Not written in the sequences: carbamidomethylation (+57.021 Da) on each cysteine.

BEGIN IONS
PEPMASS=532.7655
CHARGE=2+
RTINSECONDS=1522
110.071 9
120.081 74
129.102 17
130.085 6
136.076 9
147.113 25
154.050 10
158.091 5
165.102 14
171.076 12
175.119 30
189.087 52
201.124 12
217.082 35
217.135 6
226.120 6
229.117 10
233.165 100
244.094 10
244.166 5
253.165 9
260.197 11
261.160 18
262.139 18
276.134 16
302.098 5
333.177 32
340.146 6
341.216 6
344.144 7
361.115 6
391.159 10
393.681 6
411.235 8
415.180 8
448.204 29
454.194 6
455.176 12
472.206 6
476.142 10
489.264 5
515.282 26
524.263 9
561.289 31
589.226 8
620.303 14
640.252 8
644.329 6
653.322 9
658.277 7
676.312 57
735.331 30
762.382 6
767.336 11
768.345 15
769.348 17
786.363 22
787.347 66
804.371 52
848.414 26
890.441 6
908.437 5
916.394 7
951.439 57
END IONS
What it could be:
1. IFQDLDADK - confident, 99%
Elemental formula: C47H73N11O17
Monoisotopic mass: 1063.5186 Da
Intensity explained: 59%
Cleavages seen: 8 of 8
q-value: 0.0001
Organism: Bos taurus
Observed mass: 1063.516 Da
Assignments:
y1 147.113
y2 262.139
y3 333.177
y4 448.204
y5 561.289
y6 676.312
y7 804.371
y8 951.439
b2 261.160
y1-H2O 129.102
y1-NH3 130.085
y7-NH3 787.347
y7-H2O²⁺ 393.681
b7-NH3 786.363
a2 233.165
internal-DL-CO 201.124
internal-DL 229.117
internal-QD 244.094
internal-FQ 276.134
internal-DAD 302.098
internal-DLD 344.144
internal-FQD 391.159
internal-DLDA 415.180
internal-QDLD 472.206
imm. F 120.081

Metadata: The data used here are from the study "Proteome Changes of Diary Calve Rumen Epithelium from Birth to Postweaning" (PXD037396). The biological material was derived from Bos taurus. Recorded for this sample: strain: Holstein; material: rumen epithelium. The protease here was trypsin. Instrument used: Q Exactive HF. Fragmentation used: HCD.